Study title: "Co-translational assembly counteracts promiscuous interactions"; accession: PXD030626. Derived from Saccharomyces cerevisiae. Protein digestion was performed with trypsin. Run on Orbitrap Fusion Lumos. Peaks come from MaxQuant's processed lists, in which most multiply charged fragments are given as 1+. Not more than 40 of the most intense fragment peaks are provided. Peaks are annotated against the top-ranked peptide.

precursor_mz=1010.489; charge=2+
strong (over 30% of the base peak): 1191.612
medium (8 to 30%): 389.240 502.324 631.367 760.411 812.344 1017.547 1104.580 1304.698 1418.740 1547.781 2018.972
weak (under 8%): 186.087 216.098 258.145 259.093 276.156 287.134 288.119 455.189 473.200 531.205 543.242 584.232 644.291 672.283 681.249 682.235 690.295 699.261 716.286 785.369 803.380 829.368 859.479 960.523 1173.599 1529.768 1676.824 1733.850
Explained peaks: 186.09 -> b2; 216.10 -> int NT; 258.15 -> y2-H2O; 259.09 -> int EE; 276.16 -> y2; 287.13 -> b3; 288.12 -> int TGE; 389.24 -> y3; 455.19 -> b5-H2O; 473.20 -> b5; 502.32 -> y4; 584.23 -> b6-H2O; 631.37 -> y5; 699.26 -> b7-NH3; 716.29 -> b7; 760.41 -> y6; 812.34 -> b8-NH3; 829.37 -> b8; 859.48 -> y7; 960.52 -> y8; 1017.55 -> y9; 1104.58 -> y10; 1173.60 -> y11-H2O; 1191.61 -> y11; 1304.70 -> y12; 1418.74 -> y13; 1529.77 -> y14-H2O; 1547.78 -> y14; 1676.82 -> y15; 1733.85 -> y16
Rank 1: ANTGEENISSGTVEEILEK
Certainty: near certain
PTMs: none
Formula: C83H138N22O36
Monoisotopic mass: 2018.9644 Da
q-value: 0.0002
Protein match: Sphingoid long chain base kinase 4 (LCB4, Q12246)
Organism: Saccharomyces cerevisiae